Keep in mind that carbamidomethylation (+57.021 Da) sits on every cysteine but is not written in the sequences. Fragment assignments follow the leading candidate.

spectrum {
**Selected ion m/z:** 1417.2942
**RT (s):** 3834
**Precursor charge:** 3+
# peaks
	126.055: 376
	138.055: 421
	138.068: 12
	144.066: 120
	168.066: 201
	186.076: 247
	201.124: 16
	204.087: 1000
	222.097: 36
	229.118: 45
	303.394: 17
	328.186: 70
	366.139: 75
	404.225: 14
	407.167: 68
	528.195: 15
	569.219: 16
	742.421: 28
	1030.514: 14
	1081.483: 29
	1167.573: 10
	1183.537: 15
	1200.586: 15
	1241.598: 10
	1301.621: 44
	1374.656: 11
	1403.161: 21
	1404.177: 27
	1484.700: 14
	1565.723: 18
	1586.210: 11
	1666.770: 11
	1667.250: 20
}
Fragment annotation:
138.055 → ox HexNAc fragment
144.066 → ox HexNAc fragment
168.066 → ox HexNAc-2H2O
186.076 → ox HexNAc-H2O
201.124 → a2
204.087 → ox HexNAc
229.118 → b2
328.186 → b3
366.139 → ox HexHexNAc
404.225 → y3
528.195 → ox Hex2HexNAc
742.421 → y6
1030.514 → y8
1167.573 → y9
1301.621 → Y1^2
1374.656 → Y1+Fuc^2
1403.161 → Y2^2
Top hit: DLVIPGWN(HexNAc6Hex3Fuc1)SSYHCQPQITQR - strong
Formula: C177H277N37O81S
Monoisotopic mass: 4248.8414 Da
Mass error: +4.5 ppm
Bond coverage: 6 of 19
Source protein: Scavenger receptor cysteine-rich domain-containing protein DMBT1 (Dmbt1, Q60997)
Protein positions: 1775-1794
Taxon: Mus musculus

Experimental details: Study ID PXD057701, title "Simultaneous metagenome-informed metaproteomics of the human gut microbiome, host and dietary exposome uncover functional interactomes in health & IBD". The study covers Homo sapiens and Mus musculus. Proteins were cut into peptides with trypsin. Note that fragmentation was by HCD.